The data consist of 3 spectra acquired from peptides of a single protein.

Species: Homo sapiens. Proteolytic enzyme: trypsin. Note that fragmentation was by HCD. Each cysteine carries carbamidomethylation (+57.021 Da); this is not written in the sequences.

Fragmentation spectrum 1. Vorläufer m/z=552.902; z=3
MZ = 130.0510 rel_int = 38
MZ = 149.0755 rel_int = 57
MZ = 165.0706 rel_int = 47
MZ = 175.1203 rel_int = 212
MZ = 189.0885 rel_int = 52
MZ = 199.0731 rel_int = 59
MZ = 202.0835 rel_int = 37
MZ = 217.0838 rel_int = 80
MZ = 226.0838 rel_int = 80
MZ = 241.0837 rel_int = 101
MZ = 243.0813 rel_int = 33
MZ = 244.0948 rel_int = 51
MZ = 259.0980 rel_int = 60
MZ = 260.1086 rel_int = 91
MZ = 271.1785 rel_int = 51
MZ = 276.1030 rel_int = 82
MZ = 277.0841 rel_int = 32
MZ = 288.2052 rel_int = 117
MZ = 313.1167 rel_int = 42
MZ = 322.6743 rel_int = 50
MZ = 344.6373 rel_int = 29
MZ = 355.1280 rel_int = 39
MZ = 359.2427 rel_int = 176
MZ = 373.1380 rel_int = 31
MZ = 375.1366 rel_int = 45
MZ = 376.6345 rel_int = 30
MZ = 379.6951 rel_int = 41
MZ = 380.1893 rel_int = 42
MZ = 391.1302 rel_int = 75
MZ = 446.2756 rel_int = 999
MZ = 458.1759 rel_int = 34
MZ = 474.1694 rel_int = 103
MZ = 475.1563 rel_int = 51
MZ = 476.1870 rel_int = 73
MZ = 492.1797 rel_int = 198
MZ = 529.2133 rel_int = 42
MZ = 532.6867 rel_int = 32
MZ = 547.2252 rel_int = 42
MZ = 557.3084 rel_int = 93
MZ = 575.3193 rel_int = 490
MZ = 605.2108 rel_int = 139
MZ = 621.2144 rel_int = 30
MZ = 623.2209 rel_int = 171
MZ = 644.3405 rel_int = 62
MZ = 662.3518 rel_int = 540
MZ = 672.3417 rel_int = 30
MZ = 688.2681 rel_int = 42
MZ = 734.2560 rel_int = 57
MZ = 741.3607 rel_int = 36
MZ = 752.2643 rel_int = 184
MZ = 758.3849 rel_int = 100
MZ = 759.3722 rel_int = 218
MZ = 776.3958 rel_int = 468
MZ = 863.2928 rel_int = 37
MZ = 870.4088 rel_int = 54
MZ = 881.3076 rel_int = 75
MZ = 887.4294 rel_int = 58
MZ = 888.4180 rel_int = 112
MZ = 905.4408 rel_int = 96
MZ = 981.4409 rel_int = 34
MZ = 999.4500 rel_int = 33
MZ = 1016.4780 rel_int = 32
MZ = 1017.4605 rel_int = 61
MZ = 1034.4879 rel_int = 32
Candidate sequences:
#1 M(ox)QDTMEENSESALR [0.95]
#2 MQDTM(ox)EENSESALR [0.05]
Peak assignments (best match):
MZ = 130.0510 rel_int = 38 assignment = ?
MZ = 149.0755 rel_int = 57 assignment = ?
MZ = 165.0706 rel_int = 47 assignment = ?
MZ = 175.1203 rel_int = 212 assignment = y1
MZ = 189.0885 rel_int = 52 assignment = int. DT-CO
MZ = 199.0731 rel_int = 59 assignment = int. DT-H2O
MZ = 202.0835 rel_int = 37 assignment = int. NS
MZ = 217.0838 rel_int = 80 assignment = int. DT
MZ = 226.0838 rel_int = 80 assignment = ?
MZ = 241.0837 rel_int = 101 assignment = ?
MZ = 243.0813 rel_int = 33 assignment = ?
MZ = 244.0948 rel_int = 51 assignment = int. QD
MZ = 259.0980 rel_int = 60 assignment = ?
MZ = 260.1086 rel_int = 91 assignment = ?
MZ = 271.1785 rel_int = 51 assignment = y2-NH3
MZ = 276.1030 rel_int = 82 assignment = b2
MZ = 277.0841 rel_int = 32 assignment = ?
MZ = 288.2052 rel_int = 117 assignment = y2
MZ = 313.1167 rel_int = 42 assignment = ?
MZ = 322.6743 rel_int = 50 assignment = y6-H2O++
MZ = 344.6373 rel_int = 29 assignment = ?
MZ = 355.1280 rel_int = 39 assignment = int. EEN-H2O
MZ = 359.2427 rel_int = 176 assignment = y3
MZ = 373.1380 rel_int = 31 assignment = int. EEN
MZ = 375.1366 rel_int = 45 assignment = ?
MZ = 376.6345 rel_int = 30 assignment = ?
MZ = 379.6951 rel_int = 41 assignment = y7-H2O++
MZ = 380.1893 rel_int = 42 assignment = y7-NH3++
MZ = 391.1302 rel_int = 75 assignment = b3
MZ = 446.2756 rel_int = 999 assignment = y4
MZ = 458.1759 rel_int = 34 assignment = ?
MZ = 474.1694 rel_int = 103 assignment = b4-H2O
MZ = 475.1563 rel_int = 51 assignment = b4-NH3
MZ = 476.1870 rel_int = 73 assignment = int. QDTM
MZ = 492.1797 rel_int = 198 assignment = b4
MZ = 529.2133 rel_int = 42 assignment = ?
MZ = 532.6867 rel_int = 32 assignment = ?
MZ = 547.2252 rel_int = 42 assignment = parent-NH3+++
MZ = 557.3084 rel_int = 93 assignment = y5-H2O
MZ = 575.3193 rel_int = 490 assignment = y5
MZ = 605.2108 rel_int = 139 assignment = b5-H2O
MZ = 621.2144 rel_int = 30 assignment = ?
MZ = 623.2209 rel_int = 171 assignment = b5
MZ = 644.3405 rel_int = 62 assignment = y6-H2O
MZ = 662.3518 rel_int = 540 assignment = y6
MZ = 672.3417 rel_int = 30 assignment = ?
MZ = 688.2681 rel_int = 42 assignment = b6-CH4SO
MZ = 734.2560 rel_int = 57 assignment = b6-H2O
MZ = 741.3607 rel_int = 36 assignment = ?
MZ = 752.2643 rel_int = 184 assignment = b6
MZ = 758.3849 rel_int = 100 assignment = y7-H2O
MZ = 759.3722 rel_int = 218 assignment = y7-NH3
MZ = 776.3958 rel_int = 468 assignment = y7
MZ = 863.2928 rel_int = 37 assignment = b7-H2O
MZ = 870.4088 rel_int = 54 assignment = ?
MZ = 881.3076 rel_int = 75 assignment = b7
MZ = 887.4294 rel_int = 58 assignment = y8-H2O
MZ = 888.4180 rel_int = 112 assignment = y8-NH3
MZ = 905.4408 rel_int = 96 assignment = y8
MZ = 981.4409 rel_int = 34 assignment = ?
MZ = 999.4500 rel_int = 33 assignment = ?
MZ = 1016.4780 rel_int = 32 assignment = y9-H2O
MZ = 1017.4605 rel_int = 61 assignment = y9-NH3
MZ = 1034.4879 rel_int = 32 assignment = y9

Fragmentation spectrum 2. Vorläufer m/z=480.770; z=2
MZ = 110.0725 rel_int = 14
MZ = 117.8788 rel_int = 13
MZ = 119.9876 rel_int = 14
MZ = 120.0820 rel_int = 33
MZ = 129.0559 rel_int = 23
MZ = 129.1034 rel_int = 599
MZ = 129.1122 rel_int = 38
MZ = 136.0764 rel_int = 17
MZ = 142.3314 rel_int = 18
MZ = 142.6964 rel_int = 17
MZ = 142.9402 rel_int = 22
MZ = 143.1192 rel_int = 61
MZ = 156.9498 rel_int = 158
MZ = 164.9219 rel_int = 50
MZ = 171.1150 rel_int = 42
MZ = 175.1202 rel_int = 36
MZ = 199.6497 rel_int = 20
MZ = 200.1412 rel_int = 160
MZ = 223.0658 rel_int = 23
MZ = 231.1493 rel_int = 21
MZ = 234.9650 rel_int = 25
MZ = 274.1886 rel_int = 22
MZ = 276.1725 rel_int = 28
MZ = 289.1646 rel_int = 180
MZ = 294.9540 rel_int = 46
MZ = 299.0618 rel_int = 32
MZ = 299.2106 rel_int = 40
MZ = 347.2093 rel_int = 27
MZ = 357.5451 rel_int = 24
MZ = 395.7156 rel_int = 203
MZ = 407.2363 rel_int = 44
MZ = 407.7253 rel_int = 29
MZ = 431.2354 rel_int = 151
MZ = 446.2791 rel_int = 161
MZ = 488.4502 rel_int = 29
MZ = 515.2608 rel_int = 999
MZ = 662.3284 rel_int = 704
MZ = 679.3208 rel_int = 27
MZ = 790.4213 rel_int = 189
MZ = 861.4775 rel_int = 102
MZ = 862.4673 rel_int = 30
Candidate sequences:
#1 VAKFPENR [0.99]
Peak assignments:
MZ = 110.0725 rel_int = 14 assignment = ?
MZ = 117.8788 rel_int = 13 assignment = ?
MZ = 119.9876 rel_int = 14 assignment = ?
MZ = 120.0820 rel_int = 33 assignment = F immonium
MZ = 129.0559 rel_int = 23 assignment = ?
MZ = 129.1034 rel_int = 599 assignment = ?
MZ = 129.1122 rel_int = 38 assignment = ?
MZ = 136.0764 rel_int = 17 assignment = ?
MZ = 142.3314 rel_int = 18 assignment = ?
MZ = 142.6964 rel_int = 17 assignment = ?
MZ = 142.9402 rel_int = 22 assignment = ?
MZ = 143.1192 rel_int = 61 assignment = a2
MZ = 156.9498 rel_int = 158 assignment = ?
MZ = 164.9219 rel_int = 50 assignment = ?
MZ = 171.1150 rel_int = 42 assignment = b2
MZ = 175.1202 rel_int = 36 assignment = y1
MZ = 199.6497 rel_int = 20 assignment = ?
MZ = 200.1412 rel_int = 160 assignment = int. AK
MZ = 223.0658 rel_int = 23 assignment = ?
MZ = 231.1493 rel_int = 21 assignment = ?
MZ = 234.9650 rel_int = 25 assignment = ?
MZ = 274.1886 rel_int = 22 assignment = ?
MZ = 276.1725 rel_int = 28 assignment = int. KF
MZ = 289.1646 rel_int = 180 assignment = y2
MZ = 294.9540 rel_int = 46 assignment = ?
MZ = 299.0618 rel_int = 32 assignment = ?
MZ = 299.2106 rel_int = 40 assignment = b3
MZ = 347.2093 rel_int = 27 assignment = int. AKF
MZ = 357.5451 rel_int = 24 assignment = ?
MZ = 395.7156 rel_int = 203 assignment = y6++
MZ = 407.2363 rel_int = 44 assignment = ?
MZ = 407.7253 rel_int = 29 assignment = ?
MZ = 431.2354 rel_int = 151 assignment = y7++
MZ = 446.2791 rel_int = 161 assignment = b4
MZ = 488.4502 rel_int = 29 assignment = ?
MZ = 515.2608 rel_int = 999 assignment = y4
MZ = 662.3284 rel_int = 704 assignment = y5
MZ = 679.3208 rel_int = 27 assignment = ?
MZ = 790.4213 rel_int = 189 assignment = y6
MZ = 861.4775 rel_int = 102 assignment = y7
MZ = 862.4673 rel_int = 30 assignment = ?

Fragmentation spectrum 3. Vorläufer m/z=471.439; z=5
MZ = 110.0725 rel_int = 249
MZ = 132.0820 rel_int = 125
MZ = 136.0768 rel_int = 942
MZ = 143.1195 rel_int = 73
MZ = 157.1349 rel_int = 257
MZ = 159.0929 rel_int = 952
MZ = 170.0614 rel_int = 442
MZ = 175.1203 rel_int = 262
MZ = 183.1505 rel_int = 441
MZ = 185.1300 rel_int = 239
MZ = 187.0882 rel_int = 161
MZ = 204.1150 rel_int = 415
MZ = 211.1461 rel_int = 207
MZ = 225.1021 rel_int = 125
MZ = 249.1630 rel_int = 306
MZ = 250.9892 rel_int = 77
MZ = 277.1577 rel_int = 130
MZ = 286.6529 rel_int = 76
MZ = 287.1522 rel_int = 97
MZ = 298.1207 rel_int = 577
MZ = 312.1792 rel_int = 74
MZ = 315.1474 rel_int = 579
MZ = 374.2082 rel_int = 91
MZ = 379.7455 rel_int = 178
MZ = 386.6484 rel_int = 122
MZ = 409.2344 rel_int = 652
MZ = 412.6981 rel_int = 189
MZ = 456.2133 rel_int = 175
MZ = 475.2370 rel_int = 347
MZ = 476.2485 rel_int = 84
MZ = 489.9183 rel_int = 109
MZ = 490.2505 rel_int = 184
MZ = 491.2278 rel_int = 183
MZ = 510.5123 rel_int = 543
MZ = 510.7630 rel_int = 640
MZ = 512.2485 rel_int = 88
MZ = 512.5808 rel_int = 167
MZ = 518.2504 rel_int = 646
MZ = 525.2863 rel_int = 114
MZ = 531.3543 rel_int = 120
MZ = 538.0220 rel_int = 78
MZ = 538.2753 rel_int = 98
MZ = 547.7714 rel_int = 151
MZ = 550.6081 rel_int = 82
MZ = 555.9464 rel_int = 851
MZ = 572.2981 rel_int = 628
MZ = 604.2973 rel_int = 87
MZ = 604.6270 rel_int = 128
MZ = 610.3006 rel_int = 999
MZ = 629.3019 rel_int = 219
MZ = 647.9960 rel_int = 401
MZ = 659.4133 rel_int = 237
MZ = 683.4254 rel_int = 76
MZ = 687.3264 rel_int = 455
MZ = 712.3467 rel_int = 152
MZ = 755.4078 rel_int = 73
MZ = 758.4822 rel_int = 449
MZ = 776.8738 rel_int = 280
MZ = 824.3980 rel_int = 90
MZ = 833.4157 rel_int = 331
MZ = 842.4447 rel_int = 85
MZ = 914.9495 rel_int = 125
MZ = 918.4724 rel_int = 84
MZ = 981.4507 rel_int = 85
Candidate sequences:
#1 WQPLYLEIRNESHDYPHR [0.99]
Peak assignments:
MZ = 110.0725 rel_int = 249 assignment = H immonium
MZ = 132.0820 rel_int = 125 assignment = ?
MZ = 136.0768 rel_int = 942 assignment = Y immonium
MZ = 143.1195 rel_int = 73 assignment = ?
MZ = 157.1349 rel_int = 257 assignment = ?
MZ = 159.0929 rel_int = 952 assignment = W immonium
MZ = 170.0614 rel_int = 442 assignment = ?
MZ = 175.1203 rel_int = 262 assignment = y1
MZ = 183.1505 rel_int = 441 assignment = int. PL-CO
MZ = 185.1300 rel_int = 239 assignment = ?
MZ = 187.0882 rel_int = 161 assignment = ?
MZ = 204.1150 rel_int = 415 assignment = ?
MZ = 211.1461 rel_int = 207 assignment = int. PL
MZ = 225.1021 rel_int = 125 assignment = int. SH
MZ = 249.1630 rel_int = 306 assignment = int. LY-CO
MZ = 250.9892 rel_int = 77 assignment = ?
MZ = 277.1577 rel_int = 130 assignment = int. LY
MZ = 286.6529 rel_int = 76 assignment = y4++
MZ = 287.1522 rel_int = 97 assignment = a2
MZ = 298.1207 rel_int = 577 assignment = b2-NH3
MZ = 312.1792 rel_int = 74 assignment = y2
MZ = 315.1474 rel_int = 579 assignment = b2
MZ = 374.2082 rel_int = 91 assignment = int. PLY
MZ = 379.7455 rel_int = 178 assignment = ?
MZ = 386.6484 rel_int = 122 assignment = ?
MZ = 409.2344 rel_int = 652 assignment = y3
MZ = 412.6981 rel_int = 189 assignment = y6++
MZ = 456.2133 rel_int = 175 assignment = y7++
MZ = 475.2370 rel_int = 347 assignment = y11+++
MZ = 476.2485 rel_int = 84 assignment = ?
MZ = 489.9183 rel_int = 109 assignment = ?
MZ = 490.2505 rel_int = 184 assignment = ?
MZ = 491.2278 rel_int = 183 assignment = ?
MZ = 510.5123 rel_int = 543 assignment = ?
MZ = 510.7630 rel_int = 640 assignment = ?
MZ = 512.2485 rel_int = 88 assignment = ?
MZ = 512.5808 rel_int = 167 assignment = ?
MZ = 518.2504 rel_int = 646 assignment = y12+++
MZ = 525.2863 rel_int = 114 assignment = b4
MZ = 531.3543 rel_int = 120 assignment = ?
MZ = 538.0220 rel_int = 78 assignment = ?
MZ = 538.2753 rel_int = 98 assignment = ?
MZ = 547.7714 rel_int = 151 assignment = ?
MZ = 550.6081 rel_int = 82 assignment = ?
MZ = 555.9464 rel_int = 851 assignment = y13+++
MZ = 572.2981 rel_int = 628 assignment = y4
MZ = 604.2973 rel_int = 87 assignment = ?
MZ = 604.6270 rel_int = 128 assignment = ?
MZ = 610.3006 rel_int = 999 assignment = y14+++
MZ = 629.3019 rel_int = 219 assignment = ?
MZ = 647.9960 rel_int = 401 assignment = y15+++
MZ = 659.4133 rel_int = 237 assignment = ?
MZ = 683.4254 rel_int = 76 assignment = ?
MZ = 687.3264 rel_int = 455 assignment = y5
MZ = 712.3467 rel_int = 152 assignment = y11++
MZ = 755.4078 rel_int = 73 assignment = ?
MZ = 758.4822 rel_int = 449 assignment = ?
MZ = 776.8738 rel_int = 280 assignment = y12++
MZ = 824.3980 rel_int = 90 assignment = ?
MZ = 833.4157 rel_int = 331 assignment = y13++
MZ = 842.4447 rel_int = 85 assignment = ?
MZ = 914.9495 rel_int = 125 assignment = y14++
MZ = 918.4724 rel_int = 84 assignment = ?
MZ = 981.4507 rel_int = 85 assignment = ?

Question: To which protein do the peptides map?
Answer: Tyrosine-protein phosphatase non-receptor type 2 (PTPN2, P17706).

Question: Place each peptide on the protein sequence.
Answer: WQPLYLEIRNESHDYPHR (18-35), VAKFPENR (36-43), MQDTMEENSESALR (337-350).

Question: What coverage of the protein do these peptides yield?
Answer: Residues covered: 40; residues in the protein: 415; coverage: 10%.